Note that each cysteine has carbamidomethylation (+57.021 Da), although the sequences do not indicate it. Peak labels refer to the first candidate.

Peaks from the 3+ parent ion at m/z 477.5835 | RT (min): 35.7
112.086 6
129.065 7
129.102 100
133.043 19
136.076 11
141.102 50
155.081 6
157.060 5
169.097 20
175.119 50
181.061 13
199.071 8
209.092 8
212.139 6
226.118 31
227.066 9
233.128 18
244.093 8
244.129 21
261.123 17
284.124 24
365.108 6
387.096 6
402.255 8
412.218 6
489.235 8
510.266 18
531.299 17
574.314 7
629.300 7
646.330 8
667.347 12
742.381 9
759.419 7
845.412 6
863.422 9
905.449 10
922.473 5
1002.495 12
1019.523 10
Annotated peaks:
112.086 → R-NH3 immonium
136.076 → Y immonium
141.102 → a2
169.097 → b2
175.119 → y1
233.128 → int PY-CO
244.129 → int DK
261.123 → int PY
284.124 → b3
402.255 → y3
412.218 → b4
489.235 → int PYID
510.266 → y8++
531.299 → y4
574.314 → y9++
629.300 → y5-NH3
646.330 → y5
667.347 → y11++
742.381 → y6-NH3
905.449 → y7-NH3
922.473 → y7
1002.495 → y8-NH3
1019.523 → y8
Best match: PADKPYIDEARR (prob. 99%)
Modified residues: none; Theoretical neutral mass: 1429.7314 Da; Mass error: -1.9 ppm; From protein: Carboxymethylenebutenolidase homolog (CMBL, Q96DG6); Position in protein: 224-235; Neutral mass: 1429.729 Da; Order not fixed by the main ion series: Y6-I7, A10-R11

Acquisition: Sample from Homo sapiens. The sample: clinical group: histologically normal; time: adult; material: rectum; extract: basic reversed-phase peptide fractionation; method: basic reversed-phase fractionation, LTQ Orbitrap Elite; fraction: 12. Peptide fragmentation: HCD.